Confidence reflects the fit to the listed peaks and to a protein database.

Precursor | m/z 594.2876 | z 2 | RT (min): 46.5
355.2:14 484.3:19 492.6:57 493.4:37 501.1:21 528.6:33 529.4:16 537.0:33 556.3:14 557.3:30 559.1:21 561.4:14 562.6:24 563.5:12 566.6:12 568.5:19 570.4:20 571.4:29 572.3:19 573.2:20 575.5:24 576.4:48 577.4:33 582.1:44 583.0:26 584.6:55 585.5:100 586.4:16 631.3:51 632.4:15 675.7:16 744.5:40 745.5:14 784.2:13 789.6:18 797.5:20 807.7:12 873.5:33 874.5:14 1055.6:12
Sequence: N[+0.9840]AQELFEHAK, 0.95
PTMs: deamidation on N1
Mass error: -1.0 ppm
Bond coverage: 6 of 9
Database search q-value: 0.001
Order taken from the database: A2-Q3, H8-K10
Matched peaks: 355.2 -> y3, 484.3 -> y4, 537.0 -> y9++, 557.3 -> b5, 585.5 -> prec-H2O++, 631.3 -> y5, 632.4 -> y5 M+1, 744.5 -> y6, 745.5 -> y6 M+1, 873.5 -> y7, 874.5 -> y7 M+1

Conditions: The biological material was derived from Clostridioides difficile 050-P50-2011. Experimental condition: material: cells (cytoplasmic proteome); genotype: wild type; treatment: low iron; dose: 0.2 µM iron; time: exponential growth phase; medium: Clostridium difficile minimal medium (CDMM). The enzyme used for digestion was trypsin. Recorded with CID fragmentation (instrument: LTQ Orbitrap Elite). Fragments were measured at unit resolution, so match them within 0.5 m/z.